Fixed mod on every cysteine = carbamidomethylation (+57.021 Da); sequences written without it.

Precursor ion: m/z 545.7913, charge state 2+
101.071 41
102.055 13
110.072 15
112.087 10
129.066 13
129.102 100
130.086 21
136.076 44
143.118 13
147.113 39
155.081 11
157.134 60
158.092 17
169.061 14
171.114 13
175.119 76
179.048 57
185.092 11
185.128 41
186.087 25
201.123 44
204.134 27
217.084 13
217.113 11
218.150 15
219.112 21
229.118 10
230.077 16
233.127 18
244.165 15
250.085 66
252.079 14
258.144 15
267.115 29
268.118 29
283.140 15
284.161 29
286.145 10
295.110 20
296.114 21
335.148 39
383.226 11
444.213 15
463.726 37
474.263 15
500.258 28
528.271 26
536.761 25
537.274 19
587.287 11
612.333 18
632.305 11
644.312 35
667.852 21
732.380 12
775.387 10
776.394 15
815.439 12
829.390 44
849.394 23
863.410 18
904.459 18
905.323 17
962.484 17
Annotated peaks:
y1-H2O	129.102
y1-NH3	130.086
y1	147.113
y2	204.134
y5-NH3++	258.144
b9-H2O++	463.726
precursor-NH3++	537.274
y8	849.394
y9	962.484
ID: KLSDDNTIGK (fairly confident)
Chemical formula: C45H79N13O18 | Precursor mass error: +1.3 ppm | Share of listed intensity explained: 19% | Protein's organism: Homo sapiens | Measured neutral mass: 1089.568 Da | Order not shown by the fragments: S3-I8
Apparently also in the isolation window: YPGQGSPGGNR, 2+, precursor 545.26. Ions: y1 175.119, y5 500.258, y6 587.287, y7 644.312, y9 829.390

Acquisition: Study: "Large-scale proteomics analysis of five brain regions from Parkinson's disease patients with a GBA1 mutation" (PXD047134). Origin (species): Homo sapiens. Digestion: trypsin. Mass spectrometer Q Exactive HF, fragmentation HCD.